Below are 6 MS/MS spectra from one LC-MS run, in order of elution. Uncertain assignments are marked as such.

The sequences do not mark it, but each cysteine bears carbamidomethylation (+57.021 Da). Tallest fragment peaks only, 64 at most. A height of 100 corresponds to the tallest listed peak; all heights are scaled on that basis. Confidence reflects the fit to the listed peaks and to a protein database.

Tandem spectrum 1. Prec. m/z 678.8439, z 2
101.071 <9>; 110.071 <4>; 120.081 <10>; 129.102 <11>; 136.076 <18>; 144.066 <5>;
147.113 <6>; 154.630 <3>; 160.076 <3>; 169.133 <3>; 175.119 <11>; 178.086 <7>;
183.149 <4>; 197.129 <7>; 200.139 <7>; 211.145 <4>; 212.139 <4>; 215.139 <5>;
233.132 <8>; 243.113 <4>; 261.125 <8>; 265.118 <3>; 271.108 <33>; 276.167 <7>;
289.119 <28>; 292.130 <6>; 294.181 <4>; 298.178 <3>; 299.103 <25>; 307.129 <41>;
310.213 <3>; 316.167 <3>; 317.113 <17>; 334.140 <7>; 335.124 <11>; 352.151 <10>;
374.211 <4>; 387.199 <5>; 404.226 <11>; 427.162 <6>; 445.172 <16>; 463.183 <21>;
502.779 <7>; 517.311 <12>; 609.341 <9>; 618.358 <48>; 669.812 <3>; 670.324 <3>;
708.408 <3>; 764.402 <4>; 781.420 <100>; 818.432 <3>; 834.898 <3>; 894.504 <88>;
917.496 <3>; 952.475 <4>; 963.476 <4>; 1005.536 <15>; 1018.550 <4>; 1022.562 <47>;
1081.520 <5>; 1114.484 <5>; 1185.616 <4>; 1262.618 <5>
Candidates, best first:
  [+42.0106]-EYQLYTLQTR (very likely)
Formula: C61H93N15O20
Matched intensity: 66%
Assigned peaks:
781.420 → y6+
894.504 → y7+
618.358 → y5+
1022.562 → y8+
307.129 → a2+
463.183 → b3+
136.076 → immonium Y
317.113 → b2-H2O+
445.172 → b3-H2O+
1005.536 → y8-NH3+
517.311 → y4+
335.124 → b2+
404.226 → y3+
175.119 → y1+
101.071 → immonium Q
276.167 → y2+
197.129 → int(TL-H2O)
502.779 → y8-H2O++
292.130 → int(YQ)
144.066 → a1+
1081.520 → b8+
215.139 → int(TL)
387.199 → y3-NH3+
764.402 → y6-NH3+
265.118 → int(YT)

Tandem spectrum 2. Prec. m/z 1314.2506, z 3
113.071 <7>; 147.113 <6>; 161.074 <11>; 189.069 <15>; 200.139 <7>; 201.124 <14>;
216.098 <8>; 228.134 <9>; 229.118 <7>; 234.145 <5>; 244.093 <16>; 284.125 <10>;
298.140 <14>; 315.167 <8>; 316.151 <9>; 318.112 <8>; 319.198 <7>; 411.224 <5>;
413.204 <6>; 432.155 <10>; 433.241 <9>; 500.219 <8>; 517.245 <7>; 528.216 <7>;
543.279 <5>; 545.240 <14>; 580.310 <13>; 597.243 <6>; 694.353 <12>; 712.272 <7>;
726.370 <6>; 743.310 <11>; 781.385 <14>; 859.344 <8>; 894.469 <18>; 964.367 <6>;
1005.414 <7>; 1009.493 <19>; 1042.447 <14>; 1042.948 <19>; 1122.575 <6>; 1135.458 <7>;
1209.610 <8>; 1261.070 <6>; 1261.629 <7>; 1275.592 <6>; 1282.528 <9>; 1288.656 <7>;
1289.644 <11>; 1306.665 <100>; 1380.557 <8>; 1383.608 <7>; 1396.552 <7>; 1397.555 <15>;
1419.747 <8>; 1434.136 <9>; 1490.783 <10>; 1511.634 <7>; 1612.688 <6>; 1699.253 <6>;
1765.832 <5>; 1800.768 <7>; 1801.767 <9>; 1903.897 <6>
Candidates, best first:
  GMENLNTSEVTNMSHMFNHCDALPSIDLSNFNTAK with an M+1 precursor (likely)
  GMENLNTSEVTNMSHMFN[+0.9840]HCDALPSIDLSNFNTAK (long shot)
  GMENLNTSEVTN[+0.9840]MSHMFNHCDALPSIDLSNFNTAK (long shot)
  GMENLN[+0.9840]TSEVTNMSHMFNHCDALPSIDLSNFNTAK (long shot)
Assigned peaks (first sequence):
1306.665 → y12+
1009.493 → y9+
894.469 → y8+
244.093 → int(EN)
189.069 → b2+
781.385 → y7+
545.240 → b5+
298.140 → int(SEV-H2O)
201.124 → y2-NH3+
580.310 → y5+
694.353 → y6+
1289.644 → y12-NH3+
743.310 → b7-NH3+
161.074 → a2+
432.155 → b4+
1490.783 → y14+
228.134 → int(NL)
433.241 → y4+
316.151 → int(SEV)
216.098 → int(NT)
315.167 → int(VTN)
1209.610 → y11+
318.112 → b3+
1419.747 → y13+
229.118 → int(EV)
517.245 → a5+
200.139 → y2-H2O+
319.198 → y3+
528.216 → b5-NH3+
1288.656 → y12-H2O+
1122.575 → y10+
413.204 → int(PSID)
147.113 → y1+
1765.832 → y16+

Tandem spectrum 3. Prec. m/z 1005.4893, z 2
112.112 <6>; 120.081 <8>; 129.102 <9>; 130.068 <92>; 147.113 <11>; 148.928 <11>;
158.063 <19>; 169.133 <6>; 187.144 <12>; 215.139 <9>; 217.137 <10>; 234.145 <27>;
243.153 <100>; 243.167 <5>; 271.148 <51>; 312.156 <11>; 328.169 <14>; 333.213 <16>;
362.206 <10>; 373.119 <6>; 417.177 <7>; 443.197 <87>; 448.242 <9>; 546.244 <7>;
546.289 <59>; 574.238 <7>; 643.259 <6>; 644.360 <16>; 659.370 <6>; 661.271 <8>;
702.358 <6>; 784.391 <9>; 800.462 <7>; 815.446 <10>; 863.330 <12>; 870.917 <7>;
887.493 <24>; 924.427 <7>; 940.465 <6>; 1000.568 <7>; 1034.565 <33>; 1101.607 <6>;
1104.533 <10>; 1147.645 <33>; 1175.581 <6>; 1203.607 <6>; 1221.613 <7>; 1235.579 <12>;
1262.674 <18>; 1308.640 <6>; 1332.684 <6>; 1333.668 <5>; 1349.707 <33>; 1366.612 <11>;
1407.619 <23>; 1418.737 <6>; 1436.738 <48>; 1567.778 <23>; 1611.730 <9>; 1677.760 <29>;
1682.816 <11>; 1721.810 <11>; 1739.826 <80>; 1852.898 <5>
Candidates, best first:
  [+26.0157]-MIGDMSSDIFSRPVDVSK (very likely)
Matched intensity: 77%
Protein's organism: Prevotella intermedia
Assigned peaks:
243.153 → a2+
130.068 → a1+
443.197 → b4+
1739.826 → y16+
271.148 → b2+
1436.738 → y13+
1349.707 → y12+
1147.645 → y10+
1034.565 → y9+
1677.760 → b15+
234.145 → y2+
887.493 → y8+
1567.778 → y14+
158.063 → b1+
1262.674 → y11+
333.213 → y3+
644.360 → y6+
328.169 → b3+
863.330 → b8+
147.113 → y1+
312.156 → int(PVD)
1682.816 → y15+
1366.612 → b12+
1721.810 → y16-H2O+
129.102 → y1-H2O+
448.242 → y4+
784.391 → y14++
661.271 → b6+
120.081 → immonium F
574.238 → b5+
546.244 → a5+
800.462 → y7+
417.177 → int(IGDM)
1332.684 → y12-NH3+
1418.737 → y13-H2O+
643.259 → b6-H2O+
1852.898 → y17+

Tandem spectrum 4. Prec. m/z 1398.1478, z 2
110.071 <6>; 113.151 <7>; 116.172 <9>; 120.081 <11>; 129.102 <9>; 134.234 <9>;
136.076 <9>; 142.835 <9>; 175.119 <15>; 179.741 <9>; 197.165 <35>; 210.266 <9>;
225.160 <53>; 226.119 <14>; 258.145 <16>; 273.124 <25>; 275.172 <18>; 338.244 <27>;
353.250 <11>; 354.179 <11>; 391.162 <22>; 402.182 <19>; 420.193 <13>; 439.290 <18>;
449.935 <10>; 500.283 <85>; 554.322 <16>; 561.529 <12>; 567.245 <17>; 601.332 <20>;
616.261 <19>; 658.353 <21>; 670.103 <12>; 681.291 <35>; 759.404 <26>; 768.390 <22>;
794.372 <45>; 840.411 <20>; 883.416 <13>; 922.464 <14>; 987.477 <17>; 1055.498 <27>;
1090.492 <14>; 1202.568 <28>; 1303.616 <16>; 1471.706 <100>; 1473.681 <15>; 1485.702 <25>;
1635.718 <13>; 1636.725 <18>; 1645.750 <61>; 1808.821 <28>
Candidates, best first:
  FTFENLYSRYGDDTYYTGTPQQK with an M+1 precursor (very likely)
Formula: C127H176N30O42
Matched intensity: 26%
Protein's organism: Prevotella intermedia
Assigned peaks:
500.283 → y4+
759.404 → y7+
391.162 → int(FEN)
658.353 → y6+
601.332 → y5+
1636.725 → y14+
275.172 → y2+
258.145 → y2-NH3+
1303.616 → b10-H2O+
922.464 → y8+
354.179 → int(PQQ)
120.081 → immonium F
136.076 → immonium Y
129.102 → y1-H2O+

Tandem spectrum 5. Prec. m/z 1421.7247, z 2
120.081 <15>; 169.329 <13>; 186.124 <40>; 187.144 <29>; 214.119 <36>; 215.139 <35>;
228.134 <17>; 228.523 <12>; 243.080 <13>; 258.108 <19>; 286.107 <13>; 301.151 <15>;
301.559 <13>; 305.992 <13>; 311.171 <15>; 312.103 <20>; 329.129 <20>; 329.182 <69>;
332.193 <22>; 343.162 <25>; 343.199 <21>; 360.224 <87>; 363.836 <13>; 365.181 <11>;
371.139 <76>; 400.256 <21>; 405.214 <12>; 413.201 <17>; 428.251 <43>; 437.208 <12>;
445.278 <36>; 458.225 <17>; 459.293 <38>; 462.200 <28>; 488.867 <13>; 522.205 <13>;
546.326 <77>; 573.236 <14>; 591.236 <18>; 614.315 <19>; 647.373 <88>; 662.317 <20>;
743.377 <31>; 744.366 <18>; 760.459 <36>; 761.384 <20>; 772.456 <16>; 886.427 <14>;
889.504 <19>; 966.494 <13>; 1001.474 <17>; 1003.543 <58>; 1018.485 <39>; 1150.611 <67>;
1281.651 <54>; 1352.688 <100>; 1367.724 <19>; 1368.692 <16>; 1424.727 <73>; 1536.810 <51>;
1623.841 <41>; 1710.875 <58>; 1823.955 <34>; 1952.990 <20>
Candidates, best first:
  TLNVEGFQELSSLAAMFNELTSVNVK with an M+1 precursor (near certain)
Formula: C125H201N31O42S
Matched intensity: 71%
Assigned peaks:
1352.688 → y12+
647.373 → y6+
360.224 → y3+
546.326 → y5+
329.182 → b3+
1150.611 → y10+
1003.543 → y9+
1710.875 → y16+
1281.651 → y11+
1536.810 → y14+
428.251 → b4+
1623.841 → y15+
186.124 → int(NV-CO)
1018.485 → b9+
459.293 → y4+
760.459 → y7+
214.119 → int(NV)
215.139 → b2+
1823.955 → y17+
743.377 → b7-H2O+
187.144 → a2+
462.200 → int(EGFQ)
343.162 → int(NVE)
400.256 → a4+
343.199 → y3-NH3+
1952.990 → y18+
761.384 → b7+
889.504 → y8+
614.315 → b6+
258.108 → int(QE)
228.134 → int(LN)
458.225 → int(QELS)
311.171 → b3-H2O+
301.151 → int(SVN)
120.081 → immonium F
522.205 → int(MFNE)

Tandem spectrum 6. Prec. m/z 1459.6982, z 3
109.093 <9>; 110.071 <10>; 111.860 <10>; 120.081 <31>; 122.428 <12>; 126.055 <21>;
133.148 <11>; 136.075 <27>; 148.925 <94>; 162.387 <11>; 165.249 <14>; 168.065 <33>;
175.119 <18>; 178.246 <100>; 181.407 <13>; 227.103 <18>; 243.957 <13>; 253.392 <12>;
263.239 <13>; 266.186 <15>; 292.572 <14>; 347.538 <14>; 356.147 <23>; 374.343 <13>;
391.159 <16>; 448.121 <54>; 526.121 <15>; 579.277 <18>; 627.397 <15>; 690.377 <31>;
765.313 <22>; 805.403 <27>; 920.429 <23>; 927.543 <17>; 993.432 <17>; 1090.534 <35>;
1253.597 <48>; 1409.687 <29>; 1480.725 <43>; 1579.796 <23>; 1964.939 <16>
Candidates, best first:
  YTGSFIDKGFLIDYYTPEEFFDFVAGVYGIDDTTLAER with an M+2 precursor (toss-up)
Assigned peaks:
1253.597 → y11+
1480.725 → y14+
1090.534 → y10+
690.377 → y6+
120.081 → immonium F
1409.687 → y13+
805.403 → y7+
136.075 → immonium Y
1579.796 → y15+
356.147 → int(PEE)
920.429 → y8+
175.119 → y1+
1964.939 → b17-NH3+
391.159 → b4-H2O+

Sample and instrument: The sample derives from Prevotella intermedia ATCC 25611 = DSM 20706. The sample: strain: ATCC 25611. Digest: trypsin. Acquired on Orbitrap Fusion Lumos.